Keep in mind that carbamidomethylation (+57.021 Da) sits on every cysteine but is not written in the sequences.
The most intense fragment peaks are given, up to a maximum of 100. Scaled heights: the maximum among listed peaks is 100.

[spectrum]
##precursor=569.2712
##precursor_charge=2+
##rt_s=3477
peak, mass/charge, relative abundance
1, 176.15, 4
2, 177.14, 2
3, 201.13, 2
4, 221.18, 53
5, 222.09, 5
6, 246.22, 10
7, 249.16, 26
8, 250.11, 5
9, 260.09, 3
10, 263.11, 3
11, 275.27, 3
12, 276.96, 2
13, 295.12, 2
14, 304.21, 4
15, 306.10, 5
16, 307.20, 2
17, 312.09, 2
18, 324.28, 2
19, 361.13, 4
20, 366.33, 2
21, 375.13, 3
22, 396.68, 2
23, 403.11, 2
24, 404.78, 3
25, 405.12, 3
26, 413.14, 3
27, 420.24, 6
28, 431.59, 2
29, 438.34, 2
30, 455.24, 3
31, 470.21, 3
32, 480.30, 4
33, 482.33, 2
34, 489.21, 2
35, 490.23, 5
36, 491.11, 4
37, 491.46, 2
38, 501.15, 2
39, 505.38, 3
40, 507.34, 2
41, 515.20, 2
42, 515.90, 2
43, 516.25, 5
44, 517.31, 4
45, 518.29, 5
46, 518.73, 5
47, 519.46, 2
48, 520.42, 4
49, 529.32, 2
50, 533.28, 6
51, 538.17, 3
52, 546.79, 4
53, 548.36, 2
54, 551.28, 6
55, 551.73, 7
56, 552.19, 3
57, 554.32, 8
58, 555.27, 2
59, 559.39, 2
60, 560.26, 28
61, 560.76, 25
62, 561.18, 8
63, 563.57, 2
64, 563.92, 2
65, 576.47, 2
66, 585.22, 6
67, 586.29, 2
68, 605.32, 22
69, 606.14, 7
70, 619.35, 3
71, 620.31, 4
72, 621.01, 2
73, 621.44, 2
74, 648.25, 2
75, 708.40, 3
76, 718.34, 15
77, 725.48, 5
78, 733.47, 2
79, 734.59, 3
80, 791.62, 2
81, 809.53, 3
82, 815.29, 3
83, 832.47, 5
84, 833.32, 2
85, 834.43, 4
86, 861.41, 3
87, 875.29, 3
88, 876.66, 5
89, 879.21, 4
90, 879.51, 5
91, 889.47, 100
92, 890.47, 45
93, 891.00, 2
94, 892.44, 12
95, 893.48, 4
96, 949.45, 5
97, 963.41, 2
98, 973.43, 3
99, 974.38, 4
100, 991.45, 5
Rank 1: TFGNIDEDVK (confidence 99%)
Calculated mass: 1136.5350 Da | Precursor mass error: -6.3 ppm | Explained intensity: 58% | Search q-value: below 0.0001 | From protein: PSI domain-containing protein (AB1Y20_002843, A0AB34JA34) | Protein positions: 771-780 | Protein's organism: Prymnesium parvum | Precursor neutral mass: 1136.528 Da
Ion assignments: {"a2": 221.18, "y2": 246.22, "b2": 249.16, "b3": 306.10, "b4-17": 403.11, "b4": 420.24, "y4": 490.23, "b5-18": 515.20, "b5-17": 516.25, "b5": 533.28, "parent-18^2": 560.26, "y5": 605.32, "y5 M+1": 606.14, "b6": 648.25, "y6": 718.34, "y7": 832.47, "y7 M+1": 833.32, "y8": 889.47, "y8 M+1": 890.47, "b8": 892.44, "b8 M+1": 893.48, "b9-18": 973.43, "b9": 991.45}

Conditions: This sample is of Prymnesium parvum origin. Sample details: strain: 12B1; material: lyophilized cell pellet; extract: tryptic peptides (urea/SDS lysate). Proteolytic enzyme: trypsin. Spectra were recorded on Orbitrap Fusion using CID fragmentation. Fragments were measured at unit resolution, so match them within 0.5 m/z.